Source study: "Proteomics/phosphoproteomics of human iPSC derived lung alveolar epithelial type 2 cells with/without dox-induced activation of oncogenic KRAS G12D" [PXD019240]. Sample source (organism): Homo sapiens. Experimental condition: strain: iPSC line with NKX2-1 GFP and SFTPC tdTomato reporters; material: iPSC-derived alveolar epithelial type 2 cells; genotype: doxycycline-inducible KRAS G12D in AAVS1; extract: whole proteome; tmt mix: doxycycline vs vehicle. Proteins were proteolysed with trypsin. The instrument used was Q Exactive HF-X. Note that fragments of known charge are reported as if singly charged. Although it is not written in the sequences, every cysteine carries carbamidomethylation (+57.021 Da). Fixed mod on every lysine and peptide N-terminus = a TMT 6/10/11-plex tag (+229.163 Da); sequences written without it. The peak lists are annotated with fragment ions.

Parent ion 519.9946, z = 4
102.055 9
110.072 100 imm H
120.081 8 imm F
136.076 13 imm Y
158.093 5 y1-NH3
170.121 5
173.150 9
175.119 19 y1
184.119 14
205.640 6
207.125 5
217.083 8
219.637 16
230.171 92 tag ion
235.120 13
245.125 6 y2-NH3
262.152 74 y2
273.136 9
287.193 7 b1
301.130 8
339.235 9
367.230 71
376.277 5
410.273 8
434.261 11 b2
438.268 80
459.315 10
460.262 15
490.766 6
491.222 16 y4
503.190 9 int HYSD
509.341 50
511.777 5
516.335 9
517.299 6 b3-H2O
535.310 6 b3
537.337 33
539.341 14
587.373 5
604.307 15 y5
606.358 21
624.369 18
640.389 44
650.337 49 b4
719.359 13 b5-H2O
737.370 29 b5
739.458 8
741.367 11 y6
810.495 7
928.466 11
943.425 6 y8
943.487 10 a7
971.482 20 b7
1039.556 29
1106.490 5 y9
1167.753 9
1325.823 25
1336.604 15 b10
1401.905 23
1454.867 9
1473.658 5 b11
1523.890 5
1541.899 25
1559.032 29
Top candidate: GFTDSPHYSDHLNDSR (confidence 0.99)
Modifications: only the fixed ones | Chemical formula: C86[13C]4H130N25[15N]O31 | Monoisotopic mass: 2075.9500 Da | Matched intensity: 45% | Taxon: Homo sapiens | Neutral mass: 2075.949 Da | Order not shown by the fragments: P6-H7, S9-D10, N13-D14